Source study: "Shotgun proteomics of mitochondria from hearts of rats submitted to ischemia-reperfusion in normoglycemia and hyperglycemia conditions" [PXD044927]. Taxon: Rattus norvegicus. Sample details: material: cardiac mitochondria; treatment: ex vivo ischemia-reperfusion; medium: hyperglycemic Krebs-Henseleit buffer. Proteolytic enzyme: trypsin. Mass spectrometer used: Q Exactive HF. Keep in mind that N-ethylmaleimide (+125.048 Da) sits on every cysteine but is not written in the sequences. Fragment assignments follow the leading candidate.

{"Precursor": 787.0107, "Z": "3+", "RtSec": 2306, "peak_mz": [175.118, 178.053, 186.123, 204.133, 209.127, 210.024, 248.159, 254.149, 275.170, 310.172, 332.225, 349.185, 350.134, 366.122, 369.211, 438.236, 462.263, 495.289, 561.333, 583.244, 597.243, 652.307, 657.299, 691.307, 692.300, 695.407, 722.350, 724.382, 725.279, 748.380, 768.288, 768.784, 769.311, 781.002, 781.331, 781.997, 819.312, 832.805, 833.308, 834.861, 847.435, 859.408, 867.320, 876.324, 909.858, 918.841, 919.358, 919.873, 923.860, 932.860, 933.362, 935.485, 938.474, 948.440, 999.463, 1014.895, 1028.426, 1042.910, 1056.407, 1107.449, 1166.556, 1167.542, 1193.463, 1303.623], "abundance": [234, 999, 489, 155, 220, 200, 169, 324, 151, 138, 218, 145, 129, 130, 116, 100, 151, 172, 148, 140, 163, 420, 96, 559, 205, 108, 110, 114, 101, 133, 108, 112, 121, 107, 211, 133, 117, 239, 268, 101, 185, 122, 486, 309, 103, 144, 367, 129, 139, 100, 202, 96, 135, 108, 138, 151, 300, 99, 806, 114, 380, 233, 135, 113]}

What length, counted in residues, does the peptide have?
Length: 17 residues.

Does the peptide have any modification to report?
Yes. The peptide carries the following: acetylation on the N-terminus.

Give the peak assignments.
332.23	y3
495.29	y4
695.41	y6
938.47	y8
1166.56	y9
1303.62	y10
652.31	y10²⁺
834.86	y12²⁺
691.31	b5
919.36	b6
1056.41	b7
1193.46	b8
597.24	b8²⁺
768.29	b10²⁺
832.81	b11²⁺
876.32	b12²⁺
932.86	b13²⁺
1042.91	b15²⁺
867.32	b12-H2O²⁺
923.86	b13-H2O²⁺
781.00	precursor-H2O³⁺
781.33	precursor-NH3³⁺
186.12	int GK
349.19	int YGK
366.12	int CH
768.78	b10²⁺ isotope
833.31	b11²⁺ isotope
933.36	b13²⁺ isotope

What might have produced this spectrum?
(+42.01)-TERFDCHHCNESLYGKK (very strong, 99%)

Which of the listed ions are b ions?
b5, b6, b7, b8, b10, b11, b12, b13 and b15.

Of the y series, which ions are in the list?
y3, y4, y6, y8, y9, y10 and y12.